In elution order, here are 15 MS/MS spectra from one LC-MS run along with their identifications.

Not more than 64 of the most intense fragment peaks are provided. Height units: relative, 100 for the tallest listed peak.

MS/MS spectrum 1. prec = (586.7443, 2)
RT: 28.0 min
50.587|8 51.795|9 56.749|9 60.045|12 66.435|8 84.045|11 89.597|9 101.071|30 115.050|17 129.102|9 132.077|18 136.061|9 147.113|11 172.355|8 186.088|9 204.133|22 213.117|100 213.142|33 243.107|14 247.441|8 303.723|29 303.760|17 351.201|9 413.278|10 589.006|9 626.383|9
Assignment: GGQGGM[+15.9949]M[+15.9949]GNFGK, probability 0.90
What each peak is:
Q immonium 101.071
y2 204.133
b2 115.050
b3 243.107
y1 147.113
Q-NH3 immonium 84.045
y1-H2O 129.102
y3 351.201

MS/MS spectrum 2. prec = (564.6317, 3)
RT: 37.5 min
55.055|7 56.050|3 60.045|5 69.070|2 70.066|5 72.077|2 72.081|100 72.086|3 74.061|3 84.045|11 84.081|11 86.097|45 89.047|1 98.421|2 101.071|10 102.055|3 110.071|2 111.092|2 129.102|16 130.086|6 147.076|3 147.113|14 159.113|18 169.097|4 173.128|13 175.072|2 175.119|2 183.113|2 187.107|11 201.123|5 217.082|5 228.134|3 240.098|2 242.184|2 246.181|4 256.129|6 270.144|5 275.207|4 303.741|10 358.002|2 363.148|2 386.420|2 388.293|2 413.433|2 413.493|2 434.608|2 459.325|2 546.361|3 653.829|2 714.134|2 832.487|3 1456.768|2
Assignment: VSSITDEQSAQSALKK, probability 0.90
What each peak is:
V immonium 72.081
L/I immonium 86.097
a2 159.113
y1-H2O 129.102
y1 147.113
int SI-CO 173.128
E-H2O immonium 84.045
b2 187.107
K-NH3 immonium 84.081
Q immonium 101.071
y1-NH3 130.086
b3-H2O 256.129
S immonium 60.045
int TD 217.082
int SI 201.123
b2-H2O 169.097
y2 275.207
y1(2+) 74.061
E immonium 102.055
y8 832.487
y5 546.361
int SS-CO 147.076
int LK 242.184
y3 388.293
int SS 175.072
int SI-H2O 183.113
y4 459.325

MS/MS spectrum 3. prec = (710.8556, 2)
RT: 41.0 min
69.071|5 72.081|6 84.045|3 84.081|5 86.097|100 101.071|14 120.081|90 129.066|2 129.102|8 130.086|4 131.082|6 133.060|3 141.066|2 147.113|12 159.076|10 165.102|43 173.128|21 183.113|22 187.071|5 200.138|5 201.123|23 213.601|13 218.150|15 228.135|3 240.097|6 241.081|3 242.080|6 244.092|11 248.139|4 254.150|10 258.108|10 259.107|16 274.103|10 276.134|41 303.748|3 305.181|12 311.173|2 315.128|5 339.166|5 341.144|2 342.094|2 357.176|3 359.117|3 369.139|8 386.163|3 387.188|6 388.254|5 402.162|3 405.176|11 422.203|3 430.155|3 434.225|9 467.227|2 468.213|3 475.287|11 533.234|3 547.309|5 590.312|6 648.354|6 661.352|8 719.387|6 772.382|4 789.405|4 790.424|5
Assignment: FQEQVQADSGLAK, probability 0.99
What each peak is:
L/I immonium 86.097
F immonium 120.081
b2 276.134
y2-NH3 201.123
b2-NH3 259.107
y2 218.150
Q immonium 101.071
y1 147.113
b3 405.176
y5 475.287
int QE 258.108
int ADS 274.103
int AD-CO 159.076
y7 661.352
y1-H2O 129.102
V immonium 72.081
int QE-H2O 240.097
y6 590.312
int AD 187.071
K-NH3 immonium 84.081
int EQV-H2O 339.166
y4 388.254
int QAD 315.128
y2-H2O 200.138
y1-NH3 130.086
y8-NH3 772.382
y8 789.405
a2 248.139
E-H2O immonium 84.045
b4 533.234
int QV 228.135
int EQV 357.176
int QADS 402.162

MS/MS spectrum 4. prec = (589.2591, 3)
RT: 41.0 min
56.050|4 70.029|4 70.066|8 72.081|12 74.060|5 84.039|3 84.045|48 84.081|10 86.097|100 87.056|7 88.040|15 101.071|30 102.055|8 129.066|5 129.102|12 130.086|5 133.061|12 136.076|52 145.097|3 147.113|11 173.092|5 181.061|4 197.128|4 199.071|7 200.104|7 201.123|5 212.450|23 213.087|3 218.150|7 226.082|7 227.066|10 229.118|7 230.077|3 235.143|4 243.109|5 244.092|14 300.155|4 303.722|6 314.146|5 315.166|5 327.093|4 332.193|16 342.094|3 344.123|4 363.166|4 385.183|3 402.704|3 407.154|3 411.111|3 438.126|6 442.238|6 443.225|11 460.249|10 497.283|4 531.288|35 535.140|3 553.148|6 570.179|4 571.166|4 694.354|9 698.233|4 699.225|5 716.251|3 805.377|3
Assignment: EDDNNQLDQYAQNAK, probability 0.99
What each peak is:
L/I immonium 86.097
Y immonium 136.076
E-H2O immonium 84.045
y5 531.288
Q immonium 101.071
y3 332.193
D immonium 88.040
int DQ 244.092
y1-H2O 129.102
y4-NH3 443.225
y1 147.113
K-NH3 immonium 84.081
y4 460.249
b2-H2O 227.066
y6 694.354
a1 102.055
N immonium 87.056
y2 218.150
int AQ 200.104
int LD 229.118
y4-H2O 442.238
y3-NH3 315.166
int NQ 243.109
y1(2+) 74.060
int AQN 314.146
b6-NH3 699.225
y2-NH3 201.123
y1-NH3 130.086
b5-H2O 570.179
b5-NH3 571.166
int DNN 344.123
b6-H2O 698.233
int QYA 363.166
b3-H2O 342.094
int AQNA 385.183
int DQY 407.154
b6 716.251
y7-NH3 805.377
int DN 230.077

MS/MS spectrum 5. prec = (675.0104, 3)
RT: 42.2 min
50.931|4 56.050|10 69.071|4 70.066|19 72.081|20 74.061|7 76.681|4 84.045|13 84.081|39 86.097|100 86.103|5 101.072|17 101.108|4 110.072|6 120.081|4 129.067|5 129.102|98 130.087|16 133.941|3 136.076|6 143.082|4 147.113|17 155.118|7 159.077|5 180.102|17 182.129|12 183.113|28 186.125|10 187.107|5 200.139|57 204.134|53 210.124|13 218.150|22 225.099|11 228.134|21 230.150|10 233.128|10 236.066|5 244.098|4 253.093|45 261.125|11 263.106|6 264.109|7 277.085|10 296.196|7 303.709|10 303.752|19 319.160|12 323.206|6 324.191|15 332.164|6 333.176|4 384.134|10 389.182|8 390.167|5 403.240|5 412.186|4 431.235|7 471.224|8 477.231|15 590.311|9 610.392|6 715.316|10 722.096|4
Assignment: QVIM[+15.9949]EQATKPYQISADGK, probability 0.90
What each peak is:
L/I immonium 86.097
y1-H2O 129.102
a2 200.139
y2 204.134
K-NH3 immonium 84.081
b2 228.134
V immonium 72.081
P immonium 70.066
a1 101.072
y1 147.113
y1-NH3 130.087
b3-NH3 324.191
y5 477.231
E-H2O immonium 84.045
b2-H2O 210.124
y3 319.160
int IM[+15.9949] 261.125
y2-H2O 186.125
int M[+15.9949]E 277.085
int TK 230.150
y6 590.311
int PYQ 389.182
b4-NH3 471.224
y1(2+) 74.061
b3-H2O 323.206
Y immonium 136.076
y2-NH3 187.107
int SA 159.077
int IM[+15.9949]E 390.167
K immonium 101.108

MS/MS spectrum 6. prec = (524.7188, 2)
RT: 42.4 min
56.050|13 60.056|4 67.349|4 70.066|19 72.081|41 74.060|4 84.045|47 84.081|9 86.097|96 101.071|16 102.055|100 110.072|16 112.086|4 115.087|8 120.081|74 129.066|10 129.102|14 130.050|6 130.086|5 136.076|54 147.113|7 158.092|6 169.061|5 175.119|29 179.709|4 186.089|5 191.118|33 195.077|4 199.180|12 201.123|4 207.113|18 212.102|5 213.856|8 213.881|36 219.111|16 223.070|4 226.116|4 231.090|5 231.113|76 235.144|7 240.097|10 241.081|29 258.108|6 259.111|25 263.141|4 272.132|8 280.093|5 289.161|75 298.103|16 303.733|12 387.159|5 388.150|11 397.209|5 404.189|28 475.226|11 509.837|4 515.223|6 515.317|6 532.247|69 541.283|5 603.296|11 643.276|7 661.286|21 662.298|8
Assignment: [-17.0265]-QFEEGADNR, probability 0.99
What each peak is:
E immonium 102.055
a2 231.113
y2 289.161
F immonium 120.081
y5 532.247
a1 84.045
y1 175.119
y3 404.189
b2 259.111
y6 661.286
Q immonium 101.071
b3 388.150
y4 475.226
int EGA-H2O 240.097
int GA 129.066
y2-NH3 272.132
y6-H2O 643.276
int EGA 258.108
y5-NH3 515.223
y1-NH3 158.092
y3-NH3 387.159
R-NH3 immonium 112.086

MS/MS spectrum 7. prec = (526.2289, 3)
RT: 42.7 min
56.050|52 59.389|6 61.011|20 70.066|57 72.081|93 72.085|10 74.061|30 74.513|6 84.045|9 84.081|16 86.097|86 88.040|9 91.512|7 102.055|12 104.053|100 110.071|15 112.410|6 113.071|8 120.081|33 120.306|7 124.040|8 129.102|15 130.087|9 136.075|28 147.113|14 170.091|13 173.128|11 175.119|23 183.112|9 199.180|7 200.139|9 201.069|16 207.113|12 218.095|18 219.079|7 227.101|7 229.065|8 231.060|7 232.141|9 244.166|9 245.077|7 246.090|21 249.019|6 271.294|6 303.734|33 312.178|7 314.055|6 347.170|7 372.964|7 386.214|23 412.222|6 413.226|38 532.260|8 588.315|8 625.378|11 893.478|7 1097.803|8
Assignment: MNMDDEDTVITHR, probability 0.90
What each peak is:
M immonium 104.053
V immonium 72.081
L/I immonium 86.097
y3 413.226
T immonium 74.061
y1 175.119
b2 246.090
a2 218.095
H immonium 110.071
E immonium 102.055
y5 625.378
E-H2O immonium 84.045
D immonium 88.040
b2-NH3 229.065
y2 312.178
int DE 245.077
int DD 231.060
y7-H2O(2+) 412.222

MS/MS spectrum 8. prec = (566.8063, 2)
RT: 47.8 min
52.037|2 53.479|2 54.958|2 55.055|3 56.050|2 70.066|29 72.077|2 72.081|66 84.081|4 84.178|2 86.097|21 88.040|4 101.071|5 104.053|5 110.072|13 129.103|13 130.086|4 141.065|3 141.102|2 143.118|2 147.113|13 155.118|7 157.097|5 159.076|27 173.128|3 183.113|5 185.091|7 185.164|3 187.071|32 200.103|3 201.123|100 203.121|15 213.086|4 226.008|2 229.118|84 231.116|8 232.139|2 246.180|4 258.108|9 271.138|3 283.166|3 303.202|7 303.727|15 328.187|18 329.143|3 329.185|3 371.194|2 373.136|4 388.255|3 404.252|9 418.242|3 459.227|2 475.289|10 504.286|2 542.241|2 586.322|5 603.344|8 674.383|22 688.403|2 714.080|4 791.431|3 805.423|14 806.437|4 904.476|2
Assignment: DLVMAQATGVK, probability 0.99
What each peak is:
a2 201.123
b2 229.118
V immonium 72.081
int TG 159.076
y7 674.383
L/I immonium 86.097
b3 328.187
int VM-CO 203.121
y8 805.423
y1-H2O 129.103
y1 147.113
y5 475.289
y4 404.252
y6 603.344
int VM 231.116
y3 303.202
int GV 157.097
M immonium 104.053
Q immonium 101.071
y6-NH3 586.322
K-NH3 immonium 84.081
a1 88.040
y2 246.180
y1-NH3 130.086
int AQ 200.103
int TG-H2O 141.065
int AQA 271.138
y7-NH3(2+) 329.185
b4 459.227

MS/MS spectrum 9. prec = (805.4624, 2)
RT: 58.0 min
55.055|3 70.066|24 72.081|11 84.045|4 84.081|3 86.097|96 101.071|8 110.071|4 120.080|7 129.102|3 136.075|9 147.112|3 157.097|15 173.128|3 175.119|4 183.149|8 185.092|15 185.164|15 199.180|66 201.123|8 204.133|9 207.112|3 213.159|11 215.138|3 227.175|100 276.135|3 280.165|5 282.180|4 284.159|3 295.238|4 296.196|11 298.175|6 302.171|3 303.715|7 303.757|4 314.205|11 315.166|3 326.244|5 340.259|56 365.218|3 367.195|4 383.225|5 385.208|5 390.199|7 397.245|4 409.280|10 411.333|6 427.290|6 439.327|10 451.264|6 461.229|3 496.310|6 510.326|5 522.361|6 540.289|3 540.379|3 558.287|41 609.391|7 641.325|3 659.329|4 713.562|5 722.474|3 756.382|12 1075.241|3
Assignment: LILVTSINPTPAGEGK, probability 0.99
What each peak is:
b2 227.175
L/I immonium 86.097
a2 199.180
b3 340.259
y6 558.287
P immonium 70.066
int LV-CO 185.164
y8 756.382
V immonium 72.081
int LV 213.159
int LVT 314.205
int LVT-H2O 296.196
b4 439.327
y2 204.133
int VT 201.123
b6-H2O 609.391
y4 390.199
a4 411.333
int ILVT 427.290
b5-H2O 522.361
int ILV 326.244
E-H2O immonium 84.045
y7 659.329
int PTPA 367.195
b5 540.379
int VT-CO 173.128
int TSI-H2O 284.159
y1 147.112
b7-H2O 722.474
y1-H2O 129.102
K-NH3 immonium 84.081
y3-H2O 315.166
y7-H2O 641.325
y5 461.229
int TSI 302.171

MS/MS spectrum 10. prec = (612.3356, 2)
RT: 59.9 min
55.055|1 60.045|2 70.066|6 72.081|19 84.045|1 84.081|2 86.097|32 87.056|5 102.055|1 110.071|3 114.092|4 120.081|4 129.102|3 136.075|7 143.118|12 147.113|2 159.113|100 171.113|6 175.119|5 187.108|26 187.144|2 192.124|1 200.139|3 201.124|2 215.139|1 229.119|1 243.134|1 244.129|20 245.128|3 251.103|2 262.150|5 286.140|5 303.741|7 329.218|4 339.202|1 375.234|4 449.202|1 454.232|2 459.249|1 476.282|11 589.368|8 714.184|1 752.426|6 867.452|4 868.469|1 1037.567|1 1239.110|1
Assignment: SVGLDYLTLSR, probability 0.99
What each peak is:
a2 159.113
L/I immonium 86.097
b2 187.108
b3 244.129
V immonium 72.081
int GL-CO 143.118
y4 476.282
y5 589.368
Y immonium 136.075
y6 752.426
int GL 171.113
y1 175.119
int GLD 286.140
y2 262.150
y7 867.452
y3 375.234
y2-NH3 245.128
int LT-CO 187.144
a1 60.045
int LS 201.124
b5-H2O 454.232
int GLDY 449.202
int LT 215.139
int LD 229.119
b4-H2O 339.202
y4-NH3 459.249
y9 1037.567

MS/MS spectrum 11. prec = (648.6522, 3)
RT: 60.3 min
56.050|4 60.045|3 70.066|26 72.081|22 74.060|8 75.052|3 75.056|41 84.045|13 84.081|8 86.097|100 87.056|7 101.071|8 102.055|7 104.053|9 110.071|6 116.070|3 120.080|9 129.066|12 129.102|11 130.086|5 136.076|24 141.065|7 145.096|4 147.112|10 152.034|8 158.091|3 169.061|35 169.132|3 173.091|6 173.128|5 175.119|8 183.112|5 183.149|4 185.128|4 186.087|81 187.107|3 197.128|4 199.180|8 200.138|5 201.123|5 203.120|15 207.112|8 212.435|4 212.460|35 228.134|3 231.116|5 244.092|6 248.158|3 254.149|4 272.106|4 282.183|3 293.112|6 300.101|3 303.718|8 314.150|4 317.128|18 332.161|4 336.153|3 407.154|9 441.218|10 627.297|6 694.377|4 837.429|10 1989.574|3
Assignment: GQMVTAYENIPLWHER, probability 0.90
What each peak is:
L/I immonium 86.097
b2 186.087
b2-NH3 169.061
P immonium 70.066
Y immonium 136.076
V immonium 72.081
b3 317.128
int MV-CO 203.120
E-H2O immonium 84.045
y3 441.218
y6 837.429
int YEN 407.154
M immonium 104.053
T immonium 74.060
Q immonium 101.071
y1 175.119
N immonium 87.056
E immonium 102.055
int TA 173.091
y4 627.297
int EN 244.092
int YE 293.112
H immonium 110.071
int VT 201.123
int MV 231.116
int VT-CO 173.128
int NI-CO 200.138
int VT-H2O 183.112
int TA-CO 145.096
y4(2+) 314.150
int MVT 332.161
b3-NH3 300.101
int NI 228.134
a2 158.091
int TAY 336.153

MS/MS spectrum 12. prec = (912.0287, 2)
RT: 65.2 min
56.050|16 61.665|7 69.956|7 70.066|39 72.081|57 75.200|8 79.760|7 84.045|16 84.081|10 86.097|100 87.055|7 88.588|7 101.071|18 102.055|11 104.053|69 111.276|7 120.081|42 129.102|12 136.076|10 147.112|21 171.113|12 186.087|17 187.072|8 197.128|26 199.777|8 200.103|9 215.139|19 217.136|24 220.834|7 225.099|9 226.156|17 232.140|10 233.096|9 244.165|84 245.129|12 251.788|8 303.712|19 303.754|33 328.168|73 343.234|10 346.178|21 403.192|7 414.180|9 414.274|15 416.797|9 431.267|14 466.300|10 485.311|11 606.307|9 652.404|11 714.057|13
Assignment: LTMIGQGQVSPLIAAVPK, probability 0.90
What each peak is:
L/I immonium 86.097
y2 244.165
b3-H2O 328.168
M immonium 104.053
V immonium 72.081
P immonium 70.066
b2-H2O 197.128
b3 346.178
y1 147.112
b2 215.139
Q immonium 101.071
int GQ 186.087
y2-H2O 226.156
Q-NH3 immonium 84.045
y4 414.274
int IG 171.113
y1-H2O 129.102
y5 485.311
int PLIAA 466.300
y3 343.234
K-NH3 immonium 84.081
int TM 233.096

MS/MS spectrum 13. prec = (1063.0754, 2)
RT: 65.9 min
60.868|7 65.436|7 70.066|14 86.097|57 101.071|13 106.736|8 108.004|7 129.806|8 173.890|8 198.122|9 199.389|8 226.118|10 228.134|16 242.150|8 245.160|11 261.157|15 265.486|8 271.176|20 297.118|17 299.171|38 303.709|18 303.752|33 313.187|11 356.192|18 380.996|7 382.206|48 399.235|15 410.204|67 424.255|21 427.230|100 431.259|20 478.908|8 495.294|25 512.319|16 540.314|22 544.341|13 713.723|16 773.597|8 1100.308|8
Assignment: GGLQAIPQGQFDAAQVLGLNK, probability 0.90
What each peak is:
b5 427.230
b5-NH3 410.204
L/I immonium 86.097
int GLQ 299.171
b6 540.314
y4 431.259
b4 356.192
b3 228.134
a6 512.319
y2 261.157
a5 399.235
P immonium 70.066
Q immonium 101.071
y5 544.341
int LQA 313.187
int PQ 226.118
int PQ-CO 198.122
int LQ 242.150

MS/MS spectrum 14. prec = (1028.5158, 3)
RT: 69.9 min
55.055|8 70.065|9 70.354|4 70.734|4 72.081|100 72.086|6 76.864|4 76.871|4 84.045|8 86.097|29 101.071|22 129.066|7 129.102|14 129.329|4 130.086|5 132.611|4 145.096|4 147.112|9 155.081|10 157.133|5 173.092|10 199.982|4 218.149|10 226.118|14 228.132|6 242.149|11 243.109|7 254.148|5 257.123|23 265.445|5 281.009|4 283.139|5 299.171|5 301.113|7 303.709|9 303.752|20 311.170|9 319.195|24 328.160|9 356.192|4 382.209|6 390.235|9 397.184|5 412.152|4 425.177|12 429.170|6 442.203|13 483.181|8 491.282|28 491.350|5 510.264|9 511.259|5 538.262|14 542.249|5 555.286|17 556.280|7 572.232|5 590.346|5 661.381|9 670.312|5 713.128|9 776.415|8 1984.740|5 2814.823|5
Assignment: AGQANIDGAADAAGVATALQNGEAAVDAVTATAK, probability 0.90
What each peak is:
V immonium 72.081
L/I immonium 86.097
y5 491.282
y3 319.195
b3 257.123
a2 101.071
b6 555.286
y1-H2O 129.102
b6-NH3 538.262
b5 442.203
b5-NH3 425.177
int LQ 242.149
y2 218.149
int AT-H2O 155.081
int AT 173.092
y4 390.235
b4 328.160
y7 661.381
y1 147.112
E-H2O immonium 84.045
y8 776.415
int QN 243.109
b2 129.066
int NGE 301.113
int QNGE 429.170
int NI 228.132
y1-NH3 130.086
y6 590.346
b7 670.312
int ANI 299.171
int LQN 356.192
int AT-CO 145.096

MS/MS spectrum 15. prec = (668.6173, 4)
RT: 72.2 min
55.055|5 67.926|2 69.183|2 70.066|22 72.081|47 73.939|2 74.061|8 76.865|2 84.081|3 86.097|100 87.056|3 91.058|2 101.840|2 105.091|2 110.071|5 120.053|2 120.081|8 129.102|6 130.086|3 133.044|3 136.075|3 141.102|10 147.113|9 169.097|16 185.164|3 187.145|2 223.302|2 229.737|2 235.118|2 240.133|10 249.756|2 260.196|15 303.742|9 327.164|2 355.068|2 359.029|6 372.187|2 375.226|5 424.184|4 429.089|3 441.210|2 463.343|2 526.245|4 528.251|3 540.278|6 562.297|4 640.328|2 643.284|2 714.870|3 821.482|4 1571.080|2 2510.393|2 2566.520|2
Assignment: HGLGYDETLLVPAASNVLPHLVDLK, probability 0.90
What each peak is:
L/I immonium 86.097
V immonium 72.081
P immonium 70.066
int PA 169.097
y2 260.196
int PA-CO 141.102
int PAA 240.133
y1 147.113
y1(2+) 74.061
y1-H2O 129.102
int PAASNV 540.278
y3 375.226
H immonium 110.071
y7 821.482
int PHLVD 562.297
b5 528.251
K-NH3 immonium 84.081
y1-NH3 130.086
N immonium 87.056
Y immonium 136.075
int PAAS 327.164
int PH 235.118
int ASNV 372.187
int PAASN 441.210
b6 643.284

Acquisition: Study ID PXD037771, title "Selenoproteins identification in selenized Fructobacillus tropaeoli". This one is from Fructobacillus tropaeoli. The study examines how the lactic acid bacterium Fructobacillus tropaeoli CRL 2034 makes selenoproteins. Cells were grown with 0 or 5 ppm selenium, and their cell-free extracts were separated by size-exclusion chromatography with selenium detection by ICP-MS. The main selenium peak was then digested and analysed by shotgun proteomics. Sample conditions: strain: CRL 2034; material: cell-free extract; medium: MRSf; time: 24 h growth; extract: size-exclusion chromatography selenium peak fraction, trypsin digest. Digestion: trypsin. Instrument: Q Exactive HF (fragmentation by HCD).